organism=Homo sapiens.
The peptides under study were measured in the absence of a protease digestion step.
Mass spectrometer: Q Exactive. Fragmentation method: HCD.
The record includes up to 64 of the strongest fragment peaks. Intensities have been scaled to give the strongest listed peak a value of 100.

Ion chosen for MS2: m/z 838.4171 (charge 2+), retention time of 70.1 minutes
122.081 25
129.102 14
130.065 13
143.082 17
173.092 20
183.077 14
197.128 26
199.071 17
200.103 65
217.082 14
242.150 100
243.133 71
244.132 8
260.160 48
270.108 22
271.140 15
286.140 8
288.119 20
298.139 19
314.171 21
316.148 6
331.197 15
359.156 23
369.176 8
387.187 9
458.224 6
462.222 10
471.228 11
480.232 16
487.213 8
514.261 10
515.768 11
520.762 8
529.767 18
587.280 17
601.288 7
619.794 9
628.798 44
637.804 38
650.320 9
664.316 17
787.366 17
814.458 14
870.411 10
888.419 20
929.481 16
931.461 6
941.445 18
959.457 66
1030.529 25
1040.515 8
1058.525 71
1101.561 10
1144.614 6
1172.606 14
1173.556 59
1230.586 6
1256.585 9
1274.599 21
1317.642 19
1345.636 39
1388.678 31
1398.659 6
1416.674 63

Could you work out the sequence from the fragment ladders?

The precursor is at m/z 838.4171, its charge is 2+, and its neutral mass is 1674.820 Da.

The b ladder begins at 1.007 (a proton) and is read from the N-terminus:
b? 514.261: +513.254 = a stretch that the mass alone does not identify
b? 601.288: +87.027 = S
b? 787.366: +186.078 = W
b? 888.419: +101.053 = T
b? 959.457: +71.038 = A
b? 1058.525: +99.068 = V
b? 1173.556: +115.031 = D
b? 1274.599: +101.043 = T
b? 1345.636: +71.037 = A
b? 1416.674: +71.038 = A
Subtracting water and the last b ion from MH+: 241.14 = maybe L/I + Q; order not shown

These singly charged ions give only part of the sequence: [gap 513.254]SWTAVDTAA[gap 241.14].

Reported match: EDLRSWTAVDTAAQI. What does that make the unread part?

513.254 Da is EDLR, whose residues add up to 513.255.
241.14 Da is QI, whose residues add up to 241.143.
Whole peptide: calculated 1674.821 Da, measured 1674.820.

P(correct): 0.99
Assigned peaks: 143.082 -> internal AA; 173.092 -> internal TA; 200.103 -> internal AQ; 217.082 -> a2; 242.150 -> y2-H2O; 243.133 -> y2-NH3; 260.160 -> y2; 270.108 -> internal DTA-H2O; 271.140 -> internal AAQ; 286.140 -> internal AVD; 288.119 -> internal DTA; 298.139 -> internal VDT-H2O; 314.171 -> y3-NH3; 316.148 -> internal VDT; 331.197 -> y3; 359.156 -> internal DTAA; 387.187 -> internal TAVD; 471.228 -> b8-H2O++; 480.232 -> b8++; 514.261 -> b4; 520.762 -> b9-H2O++; 529.767 -> b9++; 587.280 -> b10++; 601.288 -> b5; 628.798 -> b11-H2O++; 637.804 -> b11++; 664.316 -> b12-H2O++; 787.366 -> b6; 870.411 -> b7-H2O; 888.419 -> b7; 931.461 -> a8; 941.445 -> b8-H2O; 959.457 -> b8; 1030.529 -> a9; 1040.515 -> b9-H2O; 1058.525 -> b9; 1173.556 -> b10; 1256.585 -> b11-H2O; 1274.599 -> b11; 1317.642 -> a12; 1345.636 -> b12; 1388.678 -> a13; 1398.659 -> b13-H2O; 1416.674 -> b13